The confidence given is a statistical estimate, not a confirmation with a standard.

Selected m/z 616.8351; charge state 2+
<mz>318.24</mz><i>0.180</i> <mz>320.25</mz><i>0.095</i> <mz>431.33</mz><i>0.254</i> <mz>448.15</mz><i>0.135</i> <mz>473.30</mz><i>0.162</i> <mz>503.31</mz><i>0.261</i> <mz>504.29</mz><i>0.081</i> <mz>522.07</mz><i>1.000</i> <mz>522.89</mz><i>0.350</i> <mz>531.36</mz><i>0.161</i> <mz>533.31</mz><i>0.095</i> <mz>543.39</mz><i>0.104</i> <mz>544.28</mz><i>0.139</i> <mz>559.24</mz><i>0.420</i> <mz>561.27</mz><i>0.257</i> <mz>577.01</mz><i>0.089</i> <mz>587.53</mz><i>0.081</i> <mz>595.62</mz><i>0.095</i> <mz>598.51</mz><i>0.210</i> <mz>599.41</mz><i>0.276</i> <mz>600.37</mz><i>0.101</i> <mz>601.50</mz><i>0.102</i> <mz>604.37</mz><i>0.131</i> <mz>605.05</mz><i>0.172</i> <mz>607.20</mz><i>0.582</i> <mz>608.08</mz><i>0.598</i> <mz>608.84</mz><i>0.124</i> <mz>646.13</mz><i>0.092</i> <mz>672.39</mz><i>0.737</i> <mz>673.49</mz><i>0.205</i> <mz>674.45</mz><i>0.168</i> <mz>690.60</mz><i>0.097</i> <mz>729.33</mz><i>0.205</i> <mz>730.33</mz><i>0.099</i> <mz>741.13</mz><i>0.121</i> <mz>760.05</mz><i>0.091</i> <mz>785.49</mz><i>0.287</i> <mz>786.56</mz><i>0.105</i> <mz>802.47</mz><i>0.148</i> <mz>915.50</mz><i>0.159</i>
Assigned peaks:
- 318.24: y3
- 431.33: y4
- 559.24: y5
- 672.39: y6
- 785.49: y7
- 320.25: b3
- 448.15: b4
- 561.27: b5
- 802.47: b7
- 915.50: b8
- 544.28: b5-NH3
- 533.31: a5
- 543.39: y10^2 or b5-H2O
- 608.08: prec-H2O^2
- 673.49: y6 13C
- 786.56: y7 13C
Sequence: FGDQILQINGK
Probability correct: 99%
Other contenders: none close
Elemental formula: C55H89N15O17
Calculated mass: 1231.6561 Da
Precursor error: -0.4 ppm
Cleavages seen: 6 of 10
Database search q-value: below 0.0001
Protein: PDZ domain-containing protein (A0A8W8KY58)
Taxon: Magallana gigas
Precursor neutral mass: 1231.656 Da

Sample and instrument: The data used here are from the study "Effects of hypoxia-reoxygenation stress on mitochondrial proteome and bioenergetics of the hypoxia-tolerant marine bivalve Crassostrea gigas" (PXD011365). Source species: Magallana gigas. The sample: material: gill mitochondria; extract: phosphoprotein-enriched mitochondrial proteins. The enzyme used for digestion was trypsin. MS2 resolution: low (0.5 m/z tolerance).